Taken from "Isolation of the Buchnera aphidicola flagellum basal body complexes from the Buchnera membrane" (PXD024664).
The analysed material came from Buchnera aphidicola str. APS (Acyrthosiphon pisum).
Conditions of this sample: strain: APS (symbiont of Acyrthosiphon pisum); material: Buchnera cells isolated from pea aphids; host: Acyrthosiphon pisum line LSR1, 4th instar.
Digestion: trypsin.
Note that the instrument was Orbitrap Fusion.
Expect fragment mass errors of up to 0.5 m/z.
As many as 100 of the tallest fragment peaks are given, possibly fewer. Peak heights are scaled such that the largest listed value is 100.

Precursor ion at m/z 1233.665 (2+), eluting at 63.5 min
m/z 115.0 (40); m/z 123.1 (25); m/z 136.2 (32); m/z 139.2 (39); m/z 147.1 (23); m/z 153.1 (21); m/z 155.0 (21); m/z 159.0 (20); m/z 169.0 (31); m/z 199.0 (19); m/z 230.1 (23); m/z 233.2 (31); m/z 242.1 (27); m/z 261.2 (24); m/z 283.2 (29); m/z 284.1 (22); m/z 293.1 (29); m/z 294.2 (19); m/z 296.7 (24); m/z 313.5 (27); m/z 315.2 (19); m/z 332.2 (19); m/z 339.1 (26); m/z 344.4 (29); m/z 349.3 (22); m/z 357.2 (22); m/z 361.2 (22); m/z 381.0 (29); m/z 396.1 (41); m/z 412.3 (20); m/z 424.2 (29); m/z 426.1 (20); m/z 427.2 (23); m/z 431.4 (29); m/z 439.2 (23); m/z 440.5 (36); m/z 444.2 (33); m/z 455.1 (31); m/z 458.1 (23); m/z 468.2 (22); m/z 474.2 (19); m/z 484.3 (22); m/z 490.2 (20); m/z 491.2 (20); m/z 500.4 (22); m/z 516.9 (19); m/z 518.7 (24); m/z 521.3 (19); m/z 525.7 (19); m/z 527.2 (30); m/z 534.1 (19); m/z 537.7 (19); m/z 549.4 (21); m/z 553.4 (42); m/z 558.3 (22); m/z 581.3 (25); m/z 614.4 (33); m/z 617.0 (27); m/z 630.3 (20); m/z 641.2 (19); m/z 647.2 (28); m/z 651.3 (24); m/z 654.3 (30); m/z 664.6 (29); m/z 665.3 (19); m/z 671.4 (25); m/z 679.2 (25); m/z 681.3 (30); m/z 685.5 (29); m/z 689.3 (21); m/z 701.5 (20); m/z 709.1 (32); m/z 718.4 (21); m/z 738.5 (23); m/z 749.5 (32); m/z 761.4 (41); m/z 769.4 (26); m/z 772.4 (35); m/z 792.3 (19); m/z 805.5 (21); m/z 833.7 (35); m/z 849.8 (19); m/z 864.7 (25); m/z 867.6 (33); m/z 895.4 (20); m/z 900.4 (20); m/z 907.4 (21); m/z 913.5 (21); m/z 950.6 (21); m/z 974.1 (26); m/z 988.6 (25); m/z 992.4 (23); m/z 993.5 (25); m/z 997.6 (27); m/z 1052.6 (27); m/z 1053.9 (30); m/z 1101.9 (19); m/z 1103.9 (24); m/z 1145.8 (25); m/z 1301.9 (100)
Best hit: FLYETNVGAGLPVIETLQNLFK
Assignment confidence: 99%
Molecular formula: C116H180N26O33; Calculated monoisotopic mass: 2465.3206 Da; Bond coverage: 11 of 21; Source protein: Bifunctional aspartokinase/homoserine dehydrogenase (thrA, P57290); Location: 604-625; Precursor neutral mass: 2465.315 Da
Peak identities:
mz,ion
136.2,immonium Y
147.1,y1
233.2,a2
261.2,b2
396.1,a3
424.2,b3
521.3,y4
553.4,b4
654.3,b5
772.4,y14^2
867.6,b7
907.4,b8-NH3 or y17^2
992.4,y8
1052.6,b10
1103.9,y20^2
1301.9,y11